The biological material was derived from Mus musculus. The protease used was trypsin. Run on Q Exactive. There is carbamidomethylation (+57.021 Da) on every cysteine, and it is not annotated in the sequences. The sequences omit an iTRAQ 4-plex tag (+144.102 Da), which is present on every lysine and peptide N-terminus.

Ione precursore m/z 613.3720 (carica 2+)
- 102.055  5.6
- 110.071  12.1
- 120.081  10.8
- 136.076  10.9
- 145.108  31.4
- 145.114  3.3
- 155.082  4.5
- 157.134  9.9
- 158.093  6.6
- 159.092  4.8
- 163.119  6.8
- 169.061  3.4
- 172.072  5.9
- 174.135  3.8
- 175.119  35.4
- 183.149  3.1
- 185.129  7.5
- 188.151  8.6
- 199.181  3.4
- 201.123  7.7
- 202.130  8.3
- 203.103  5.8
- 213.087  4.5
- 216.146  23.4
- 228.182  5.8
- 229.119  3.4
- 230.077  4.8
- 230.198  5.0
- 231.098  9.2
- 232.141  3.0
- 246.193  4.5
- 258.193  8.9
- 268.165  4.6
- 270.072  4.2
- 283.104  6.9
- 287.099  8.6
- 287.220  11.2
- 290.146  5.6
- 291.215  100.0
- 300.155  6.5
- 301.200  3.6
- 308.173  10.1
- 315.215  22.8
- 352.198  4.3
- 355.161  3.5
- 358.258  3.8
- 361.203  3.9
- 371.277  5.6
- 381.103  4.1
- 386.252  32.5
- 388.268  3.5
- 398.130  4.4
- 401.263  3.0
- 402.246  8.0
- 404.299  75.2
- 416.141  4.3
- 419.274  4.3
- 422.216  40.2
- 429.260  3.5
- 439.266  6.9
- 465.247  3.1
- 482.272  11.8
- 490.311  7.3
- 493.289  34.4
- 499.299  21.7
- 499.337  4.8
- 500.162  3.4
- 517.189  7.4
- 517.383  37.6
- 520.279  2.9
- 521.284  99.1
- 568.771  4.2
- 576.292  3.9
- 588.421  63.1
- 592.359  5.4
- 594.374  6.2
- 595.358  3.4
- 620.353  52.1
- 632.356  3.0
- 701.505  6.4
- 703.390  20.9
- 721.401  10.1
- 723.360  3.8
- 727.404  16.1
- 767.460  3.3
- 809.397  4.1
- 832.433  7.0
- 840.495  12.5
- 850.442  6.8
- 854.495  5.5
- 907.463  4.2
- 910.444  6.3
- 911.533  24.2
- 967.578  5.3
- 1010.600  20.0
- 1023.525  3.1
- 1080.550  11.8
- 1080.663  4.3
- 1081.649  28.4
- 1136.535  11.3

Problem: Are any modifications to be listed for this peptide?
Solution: The answer is no.

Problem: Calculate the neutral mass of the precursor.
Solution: Subtract 1.00728 from the m/z and multiply the result by 2: 1224.729 Da.

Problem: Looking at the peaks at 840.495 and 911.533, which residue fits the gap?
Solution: The gap equals 71.038 and corresponds to alanine (A), which has a residue mass of 71.037.

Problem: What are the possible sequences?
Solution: AVAIDLPGLGR
Estimated confidence: 0.99
Also possible: none close

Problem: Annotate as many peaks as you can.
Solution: 145.11 = intact tag, 158.09 = y1-17, 175.12 = y1, 188.15 = a1, 216.15 = b1, 232.14 = y2, 268.17 = int. LPG, 287.22 = a2, 300.16 = int. AID, 315.22 = b2, 358.26 = a3, 386.25 = b3, 402.25 = y4, 482.27 = y5-17, 499.30 = y5, 499.34 = b4, 595.36 = y6-17, 727.40 = y7, 840.50 = y8, 911.53 = y9, 1010.60 = y10

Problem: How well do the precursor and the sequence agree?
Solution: Against the calculated m/z of 613.3729, the error is -1.4 ppm.

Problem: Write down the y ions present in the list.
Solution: y1, y2, y4, y5, y7, y8, y9 and y10.

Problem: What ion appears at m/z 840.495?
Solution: At m/z 840.495 the ion is y8, which denotes the last 8 residues (IDLPGLGR), charge 1+.